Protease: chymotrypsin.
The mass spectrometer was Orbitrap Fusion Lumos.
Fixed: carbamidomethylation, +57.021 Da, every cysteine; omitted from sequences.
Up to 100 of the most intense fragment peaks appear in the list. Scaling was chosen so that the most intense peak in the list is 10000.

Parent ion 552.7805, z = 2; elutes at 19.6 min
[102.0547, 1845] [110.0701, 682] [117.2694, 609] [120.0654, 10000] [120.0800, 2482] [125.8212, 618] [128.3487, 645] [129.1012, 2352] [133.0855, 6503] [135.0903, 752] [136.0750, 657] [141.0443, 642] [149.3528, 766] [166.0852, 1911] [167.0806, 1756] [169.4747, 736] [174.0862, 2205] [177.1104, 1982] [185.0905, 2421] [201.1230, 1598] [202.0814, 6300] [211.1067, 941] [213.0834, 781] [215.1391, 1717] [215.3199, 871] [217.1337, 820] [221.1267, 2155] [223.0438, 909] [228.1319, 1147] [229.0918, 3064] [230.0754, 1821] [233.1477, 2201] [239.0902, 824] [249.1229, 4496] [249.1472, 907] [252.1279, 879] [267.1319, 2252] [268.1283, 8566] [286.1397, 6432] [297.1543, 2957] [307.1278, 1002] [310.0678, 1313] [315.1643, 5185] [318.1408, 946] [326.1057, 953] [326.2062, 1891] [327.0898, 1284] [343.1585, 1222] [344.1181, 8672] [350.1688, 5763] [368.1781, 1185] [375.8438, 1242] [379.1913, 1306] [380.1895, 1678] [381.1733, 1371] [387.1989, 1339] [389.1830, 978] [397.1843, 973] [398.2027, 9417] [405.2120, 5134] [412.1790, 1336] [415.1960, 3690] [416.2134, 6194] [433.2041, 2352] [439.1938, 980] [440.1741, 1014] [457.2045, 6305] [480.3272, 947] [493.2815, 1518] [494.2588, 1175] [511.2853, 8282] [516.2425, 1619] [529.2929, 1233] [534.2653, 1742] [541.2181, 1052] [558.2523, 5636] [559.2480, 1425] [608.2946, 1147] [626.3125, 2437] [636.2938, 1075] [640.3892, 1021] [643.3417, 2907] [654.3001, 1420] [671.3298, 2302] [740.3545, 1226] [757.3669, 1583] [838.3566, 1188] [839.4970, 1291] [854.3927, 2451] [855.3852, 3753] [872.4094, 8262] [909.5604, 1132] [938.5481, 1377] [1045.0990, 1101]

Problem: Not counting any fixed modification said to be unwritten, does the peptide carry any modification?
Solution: None to report.

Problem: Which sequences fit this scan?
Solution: NSLTINNDIT (prob. 99%)

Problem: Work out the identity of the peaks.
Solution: y(1)-H2O = 102.0547, y(1) = 120.0654, a(2) = 174.0862, b(2) = 202.0814, y(2)-H2O = 215.1391, y(2) = 233.1477, b(3)-H2O = 297.1543, b(3) = 315.1643, NDI internal = 343.1585, NND internal = 344.1181, b(4)-H2O = 398.2027, b(4) = 416.2134, INND internal = 457.2045, b(5)-H2O = 511.2853, b(5) = 529.2929, y(5)-H2O = 558.2523, b(6)-NH3 = 626.3125, b(6) = 643.3417, y(6)-H2O = 671.3298, b(7)-NH3 = 740.3545, b(8)-H2O = 854.3927, b(8)-NH3 = 855.3852, b(8) = 872.4094

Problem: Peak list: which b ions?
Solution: b2, b3, b4, b5, b6 and b8.